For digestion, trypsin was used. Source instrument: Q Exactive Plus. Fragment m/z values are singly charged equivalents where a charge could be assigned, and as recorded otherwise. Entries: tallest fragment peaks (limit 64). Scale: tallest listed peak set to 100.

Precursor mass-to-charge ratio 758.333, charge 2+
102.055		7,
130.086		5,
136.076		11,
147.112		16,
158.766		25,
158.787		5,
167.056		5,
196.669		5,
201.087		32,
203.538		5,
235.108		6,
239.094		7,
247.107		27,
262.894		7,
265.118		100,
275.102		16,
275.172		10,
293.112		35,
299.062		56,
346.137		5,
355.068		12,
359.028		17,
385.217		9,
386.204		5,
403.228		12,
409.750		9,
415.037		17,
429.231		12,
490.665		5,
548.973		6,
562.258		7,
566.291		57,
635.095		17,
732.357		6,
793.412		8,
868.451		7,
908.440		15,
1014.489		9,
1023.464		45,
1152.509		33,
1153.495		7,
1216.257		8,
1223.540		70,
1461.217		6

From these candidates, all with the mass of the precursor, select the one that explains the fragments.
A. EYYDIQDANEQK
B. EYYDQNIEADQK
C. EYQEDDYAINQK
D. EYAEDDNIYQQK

Option D. Match counts for b and y ions: 4 for A, 4 for B, 4 for C and 10 for D.

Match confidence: almost certain
Fragment matches: 265.118 a2 | 1223.540 y10 | 566.291 y4 | 1023.464 y8 | 293.112 b2 | 1152.509 y9 | 201.087 AE internal | 147.112 y1 | 275.102 b2-18 | 908.440 y7 | 403.228 y3 | 136.076 Imm-Y | 275.172 y2 | 385.217 y3-18 | 793.412 y6 | 102.055 a1 | 235.108 YA internal | 386.204 y3-17 | 346.137 b3-18 | 130.086 y1-17